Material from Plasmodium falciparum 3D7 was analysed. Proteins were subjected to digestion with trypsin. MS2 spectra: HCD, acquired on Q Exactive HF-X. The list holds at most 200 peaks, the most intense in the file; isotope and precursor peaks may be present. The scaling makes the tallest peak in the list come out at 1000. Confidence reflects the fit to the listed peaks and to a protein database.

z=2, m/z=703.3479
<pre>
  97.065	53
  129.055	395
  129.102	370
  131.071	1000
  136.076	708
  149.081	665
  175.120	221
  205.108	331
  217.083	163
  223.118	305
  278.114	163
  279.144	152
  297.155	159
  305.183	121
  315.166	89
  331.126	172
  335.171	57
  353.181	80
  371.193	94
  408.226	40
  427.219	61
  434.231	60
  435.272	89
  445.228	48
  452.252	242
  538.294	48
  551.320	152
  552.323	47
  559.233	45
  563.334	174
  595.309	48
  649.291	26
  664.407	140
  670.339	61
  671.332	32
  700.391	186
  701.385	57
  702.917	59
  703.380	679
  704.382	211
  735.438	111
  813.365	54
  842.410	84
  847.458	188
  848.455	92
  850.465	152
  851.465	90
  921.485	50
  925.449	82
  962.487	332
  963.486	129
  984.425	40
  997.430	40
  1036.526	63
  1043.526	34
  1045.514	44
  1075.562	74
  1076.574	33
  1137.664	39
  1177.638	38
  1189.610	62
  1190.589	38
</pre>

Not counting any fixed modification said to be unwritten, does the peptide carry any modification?
No.

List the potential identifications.
  TDNLDFHQFLR	99%

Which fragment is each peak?
y7 (962.49), y1 (175.12), y6 (847.46), y5 (700.39), y4 (563.33), b3 (331.13), b2 (217.08), y7+i (963.49), y6+i (848.46), y3 (435.27), y8 (1075.56), y9 (1189.61), y8(2+) (538.29), y9(2+) (595.31), b5 (559.23), y8+i (1076.57)

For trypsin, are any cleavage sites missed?
Missed sites: 0.

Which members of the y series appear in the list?
y1, y3, y4, y5, y6, y7, y8 and y9.